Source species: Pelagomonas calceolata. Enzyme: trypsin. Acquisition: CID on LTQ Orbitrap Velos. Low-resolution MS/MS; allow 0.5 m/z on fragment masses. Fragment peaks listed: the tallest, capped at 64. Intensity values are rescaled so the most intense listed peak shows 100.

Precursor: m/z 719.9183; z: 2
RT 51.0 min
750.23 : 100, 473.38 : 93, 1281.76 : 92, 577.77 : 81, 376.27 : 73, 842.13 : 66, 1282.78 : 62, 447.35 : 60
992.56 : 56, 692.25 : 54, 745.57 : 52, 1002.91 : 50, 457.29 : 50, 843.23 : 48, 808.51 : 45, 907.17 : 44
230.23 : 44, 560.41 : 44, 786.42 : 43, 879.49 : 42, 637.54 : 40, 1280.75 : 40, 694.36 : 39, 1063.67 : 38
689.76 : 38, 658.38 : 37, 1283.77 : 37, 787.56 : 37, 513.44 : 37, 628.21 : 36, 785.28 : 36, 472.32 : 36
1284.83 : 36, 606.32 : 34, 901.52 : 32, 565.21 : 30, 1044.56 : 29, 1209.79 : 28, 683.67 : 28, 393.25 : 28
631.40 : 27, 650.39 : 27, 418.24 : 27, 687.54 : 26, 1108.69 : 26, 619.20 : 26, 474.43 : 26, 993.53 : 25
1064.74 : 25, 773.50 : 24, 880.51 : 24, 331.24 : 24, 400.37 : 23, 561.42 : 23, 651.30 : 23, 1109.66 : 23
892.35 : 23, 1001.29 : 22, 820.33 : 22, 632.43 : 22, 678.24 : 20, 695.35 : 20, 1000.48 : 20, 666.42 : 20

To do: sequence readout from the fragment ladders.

A neutral mass of 1437.822 Da follows from the precursor at m/z 719.9183 with charge 2+.

y series, C-terminal residue first, counted from water plus a proton (19.018):
y1 376.27: +357.25 = K(+229.16)
y2 447.35: +71.08 = A
y3 560.41: +113.06 = L/I
y4 631.40: +70.99 = A
y5 745.57: +114.17 = N
y(n) 1108.69: +363.12 = a gap that this step does not resolve
From the last y ion to the whole peptide (MH+): 330.14 = T with the terminal +229.16

Stepping through the b ions from the N-terminus, beginning from a proton (1.007):
b1 331.24: +330.23 = T with the terminal +229.16
b2 418.24: +87.00 = S
b3 565.21: +146.97 = F
b4 694.36: +129.15 = E
b5 808.51: +114.15 = N
b6 879.49: +70.98 = A
b7 992.56: +113.07 = L/I
b8 1063.67: +71.11 = A
The last b ion falls 357.15 short of MH+ minus water, which corresponds to K(+229.16)

Answer: the peptide is (+229.16)-TSFENALAK(+229.16), with calculated mass 1437.823 Da. Caveat: nothing in these steps tells L from I.

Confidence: 99%
Labelled peaks: b1 (331.24); y1 (376.27); b2-H2O (400.37); b2 (418.24); y2 (447.35); y3 (560.41); b3 (565.21); y4 (631.40); a4 (666.42); b4 (694.36); b4 isotope (695.35); y5 (745.57); b5 (808.51); b6 (879.49); b6 isotope (880.51); b7 (992.56); b7 isotope (993.53); b8 (1063.67); b8 isotope (1064.74); y8 (1108.69); y8 isotope (1109.66)